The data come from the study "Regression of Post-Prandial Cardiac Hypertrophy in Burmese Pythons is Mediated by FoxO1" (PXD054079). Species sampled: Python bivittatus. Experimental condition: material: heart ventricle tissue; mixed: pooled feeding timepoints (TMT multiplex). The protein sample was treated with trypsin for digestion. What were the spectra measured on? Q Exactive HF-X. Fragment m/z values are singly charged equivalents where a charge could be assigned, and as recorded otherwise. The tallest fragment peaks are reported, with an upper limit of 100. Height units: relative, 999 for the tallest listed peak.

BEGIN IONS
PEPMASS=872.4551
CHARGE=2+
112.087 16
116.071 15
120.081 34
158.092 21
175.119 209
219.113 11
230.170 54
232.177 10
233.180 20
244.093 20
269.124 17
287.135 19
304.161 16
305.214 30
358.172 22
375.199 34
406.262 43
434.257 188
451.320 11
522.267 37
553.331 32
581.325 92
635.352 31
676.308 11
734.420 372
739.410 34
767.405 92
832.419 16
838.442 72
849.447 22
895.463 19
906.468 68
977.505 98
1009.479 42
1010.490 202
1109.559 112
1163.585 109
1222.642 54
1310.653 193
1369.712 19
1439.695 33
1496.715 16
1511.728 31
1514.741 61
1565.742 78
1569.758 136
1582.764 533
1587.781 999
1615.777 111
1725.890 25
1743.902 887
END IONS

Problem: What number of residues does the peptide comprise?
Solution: Number of residues: 12.

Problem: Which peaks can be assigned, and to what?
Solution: 175.119 [y(1)] | 304.161 [y(2)] | 375.199 [y(3)] | 522.267 [y(4)] | 635.352 [y(5)] | 734.420 [y(6)] | 849.447 [y(7)] | 906.468 [y(8)] | 977.505 [y(9)] | 1163.585 [y(10)] | 1310.653 [y(11)] | 434.257 [b(1)] | 581.325 [b(2)] | 767.405 [b(3)] | 838.442 [b(4)] | 895.463 [b(5)] | 1010.490 [b(6)] | 1109.559 [b(7)] | 1222.642 [b(8)] | 1369.712 [b(9)] | 158.092 [y(1)-NH3] | 287.135 [y(2)-NH3] | 358.172 [y(3)-NH3] | 832.419 [y(7)-NH3] | 406.262 [a(1)] | 553.331 [a(2)] | 739.410 [a(3)] | 1743.902 [p] | 219.113 [int(FA)] | 244.093 [int(AGD)] | 112.087 [Imm-R-NH3] | 120.081 [Imm-F] | 305.214 [intact tag]

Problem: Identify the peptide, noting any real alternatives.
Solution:
1. [TMTpro]-EFWAGDVIFAER - confident, 99%

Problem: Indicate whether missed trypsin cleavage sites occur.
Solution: None were missed.